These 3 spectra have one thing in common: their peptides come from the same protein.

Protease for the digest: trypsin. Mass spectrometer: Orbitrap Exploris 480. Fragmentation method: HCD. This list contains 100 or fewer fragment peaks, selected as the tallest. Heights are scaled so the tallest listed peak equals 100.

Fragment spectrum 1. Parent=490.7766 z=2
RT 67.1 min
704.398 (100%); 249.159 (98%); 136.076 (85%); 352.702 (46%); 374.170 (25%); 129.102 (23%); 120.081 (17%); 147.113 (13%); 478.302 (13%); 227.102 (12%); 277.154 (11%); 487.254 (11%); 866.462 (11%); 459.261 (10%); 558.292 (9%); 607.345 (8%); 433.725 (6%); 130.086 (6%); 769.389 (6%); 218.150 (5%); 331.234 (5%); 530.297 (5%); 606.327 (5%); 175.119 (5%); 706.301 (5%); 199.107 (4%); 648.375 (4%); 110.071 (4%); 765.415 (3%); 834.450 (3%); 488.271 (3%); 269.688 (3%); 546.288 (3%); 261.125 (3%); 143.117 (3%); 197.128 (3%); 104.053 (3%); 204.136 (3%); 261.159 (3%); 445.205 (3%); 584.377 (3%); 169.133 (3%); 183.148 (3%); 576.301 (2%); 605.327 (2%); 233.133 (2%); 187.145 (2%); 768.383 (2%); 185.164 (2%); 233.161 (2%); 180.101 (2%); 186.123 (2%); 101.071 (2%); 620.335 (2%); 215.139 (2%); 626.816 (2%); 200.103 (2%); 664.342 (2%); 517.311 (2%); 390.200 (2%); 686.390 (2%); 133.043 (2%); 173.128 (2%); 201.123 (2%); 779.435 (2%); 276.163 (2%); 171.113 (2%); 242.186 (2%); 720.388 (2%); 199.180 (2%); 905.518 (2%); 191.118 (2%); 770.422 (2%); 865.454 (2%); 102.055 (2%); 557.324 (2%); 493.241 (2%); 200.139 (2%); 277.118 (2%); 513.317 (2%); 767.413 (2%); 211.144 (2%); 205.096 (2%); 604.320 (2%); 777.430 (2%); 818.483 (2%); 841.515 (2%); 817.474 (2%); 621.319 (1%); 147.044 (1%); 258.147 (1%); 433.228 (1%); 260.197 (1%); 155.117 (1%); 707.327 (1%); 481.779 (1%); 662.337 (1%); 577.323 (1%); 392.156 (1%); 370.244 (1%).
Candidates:
1) YIPEFIAK, 0.99
Assignments:
704.398 y(6)
249.159 a(2)
136.076 immonium Y
352.702 y(6)^2
374.170 int(PEF)
129.102 y(1)-H2O
120.081 immonium F
147.113 y(1)
478.302 y(4)
227.102 int(PE)
277.154 b(2)
487.254 int(IPEF)
558.292 int(PEFIA)
607.345 y(5)
130.086 y(1)-NH3
218.150 y(2)
331.234 y(3)
199.107 int(PE-CO)
261.159 int(FI)
183.148 int(IP-CO)
390.200 int(EFI)
686.390 y(6)-H2O
201.123 y(2)-NH3
102.055 immonium E
200.139 y(2)-H2O
277.118 int(EF)
211.144 int(IP)
818.483 y(7) iso1
817.474 y(7)

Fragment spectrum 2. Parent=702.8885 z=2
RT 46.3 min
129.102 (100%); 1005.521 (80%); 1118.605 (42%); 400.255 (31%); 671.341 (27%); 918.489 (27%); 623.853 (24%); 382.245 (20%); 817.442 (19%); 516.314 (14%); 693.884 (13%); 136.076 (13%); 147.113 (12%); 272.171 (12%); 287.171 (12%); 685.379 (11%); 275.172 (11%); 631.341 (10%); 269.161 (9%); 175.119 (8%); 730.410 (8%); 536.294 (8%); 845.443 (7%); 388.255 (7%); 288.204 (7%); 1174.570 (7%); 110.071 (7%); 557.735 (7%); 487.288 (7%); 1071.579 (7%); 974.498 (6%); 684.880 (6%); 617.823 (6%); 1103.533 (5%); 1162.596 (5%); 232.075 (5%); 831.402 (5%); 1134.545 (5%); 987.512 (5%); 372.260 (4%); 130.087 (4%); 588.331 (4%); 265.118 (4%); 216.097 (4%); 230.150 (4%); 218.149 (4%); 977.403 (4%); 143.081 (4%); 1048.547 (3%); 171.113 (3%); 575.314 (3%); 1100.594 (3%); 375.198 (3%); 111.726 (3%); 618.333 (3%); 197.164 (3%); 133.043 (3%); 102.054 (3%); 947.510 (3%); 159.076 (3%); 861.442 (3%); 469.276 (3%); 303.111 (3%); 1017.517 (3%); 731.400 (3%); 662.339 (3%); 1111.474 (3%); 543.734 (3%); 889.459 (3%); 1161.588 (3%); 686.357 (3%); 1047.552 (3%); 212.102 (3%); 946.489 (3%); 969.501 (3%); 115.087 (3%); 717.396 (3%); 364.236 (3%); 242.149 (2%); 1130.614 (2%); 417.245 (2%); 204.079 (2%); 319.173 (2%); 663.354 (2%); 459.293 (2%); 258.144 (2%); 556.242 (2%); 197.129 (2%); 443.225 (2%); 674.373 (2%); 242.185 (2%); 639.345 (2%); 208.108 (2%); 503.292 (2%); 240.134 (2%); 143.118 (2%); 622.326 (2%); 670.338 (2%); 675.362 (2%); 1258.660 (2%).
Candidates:
1) GTKLSTSVDGALGAK, 0.99
Assignments:
129.102 y(1)-H2O
1005.521 y(11)
1118.605 y(12)
400.255 b(4)
918.489 y(10)
623.853 y(13)^2
382.245 b(4)-H2O
817.442 y(9)
516.314 y(6)
693.884 precursor-H2O^2
147.113 y(1)
287.171 b(3)
275.172 y(3)
631.341 y(7)
269.161 b(3)-H2O
730.410 y(8)
388.255 y(4)
487.288 b(5)
987.512 y(11)-H2O
372.260 a(4)
130.087 y(1)-NH3
588.331 b(6)
230.150 int(TK)
218.149 y(2)
171.113 int(LG)
1100.594 y(12)-H2O
159.076 b(2)
469.276 b(5)-H2O
1017.517 b(11)
889.459 b(9)
946.489 b(10)
242.149 int(GAL)
1130.614 b(12)
459.293 y(5)
258.144 y(3)-NH3
674.373 y(14)^2
242.185 int(KL)
143.118 int(LG-CO)
675.362 b(7)
1258.660 b(14)

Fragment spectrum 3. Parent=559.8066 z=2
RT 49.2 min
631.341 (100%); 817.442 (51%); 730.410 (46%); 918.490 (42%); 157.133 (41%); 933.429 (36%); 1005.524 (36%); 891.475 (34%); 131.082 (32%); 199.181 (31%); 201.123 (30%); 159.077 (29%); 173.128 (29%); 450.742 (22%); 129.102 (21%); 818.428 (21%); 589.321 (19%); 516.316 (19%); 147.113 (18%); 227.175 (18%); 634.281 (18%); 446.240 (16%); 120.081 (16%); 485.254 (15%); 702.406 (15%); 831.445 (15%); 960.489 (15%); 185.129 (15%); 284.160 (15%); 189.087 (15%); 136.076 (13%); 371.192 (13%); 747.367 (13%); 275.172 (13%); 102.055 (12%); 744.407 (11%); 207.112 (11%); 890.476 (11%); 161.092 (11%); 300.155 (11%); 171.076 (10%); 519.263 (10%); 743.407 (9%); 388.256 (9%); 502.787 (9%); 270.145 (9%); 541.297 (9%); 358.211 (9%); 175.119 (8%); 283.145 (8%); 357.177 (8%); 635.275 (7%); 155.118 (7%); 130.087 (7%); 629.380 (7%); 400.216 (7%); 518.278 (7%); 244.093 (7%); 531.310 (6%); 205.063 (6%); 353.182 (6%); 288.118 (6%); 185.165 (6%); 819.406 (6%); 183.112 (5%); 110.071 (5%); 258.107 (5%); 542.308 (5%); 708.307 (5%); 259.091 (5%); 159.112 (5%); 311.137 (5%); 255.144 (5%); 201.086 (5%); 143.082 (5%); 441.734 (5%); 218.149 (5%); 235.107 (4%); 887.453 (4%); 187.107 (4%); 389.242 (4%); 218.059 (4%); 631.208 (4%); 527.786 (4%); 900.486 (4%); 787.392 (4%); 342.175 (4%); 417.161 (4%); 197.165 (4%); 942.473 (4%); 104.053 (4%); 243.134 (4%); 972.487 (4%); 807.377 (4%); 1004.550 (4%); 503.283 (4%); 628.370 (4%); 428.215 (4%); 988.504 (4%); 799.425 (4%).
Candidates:
1) LSTSVDGALGAK, 0.99
Assignments:
631.341 y(7)
817.442 y(9)
730.410 y(8)
918.490 y(10)
1005.524 y(11)
201.123 b(2)
173.128 a(2)
450.742 y(10)-H2O^2
129.102 y(1)-H2O
516.316 y(6)
147.113 y(1)
284.160 b(3)-H2O
371.192 b(4)-H2O
275.172 y(3)
388.256 y(4)
357.177 int(DGAL)
130.087 y(1)-NH3
400.216 y(9)-H2O^2
244.093 int(DGA)
183.112 b(2)-H2O
218.149 y(2)
900.486 y(10)-H2O
988.504 y(11)-NH3
799.425 y(9)-H2O
Apparently also in the isolation window: SAEEIAEIEK, 2+, precursor 559.78. Ions: b(2) 159.077, b(3) 288.118, y(3) 389.242, b(4) 417.161, y(5) 589.321, y(6) 702.406, y(7) 831.445, y(8) 960.489

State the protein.
Uncharacterized protein (DWX27_04365, A0A412PGV5, Bacteroides intestinalis).

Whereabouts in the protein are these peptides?
YIPEFIAK (103-110), GTKLSTSVDGALGAK (111-125), LSTSVDGALGAK (114-125).

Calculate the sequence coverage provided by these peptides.
Coverage: 23 of 441 residues, 5%.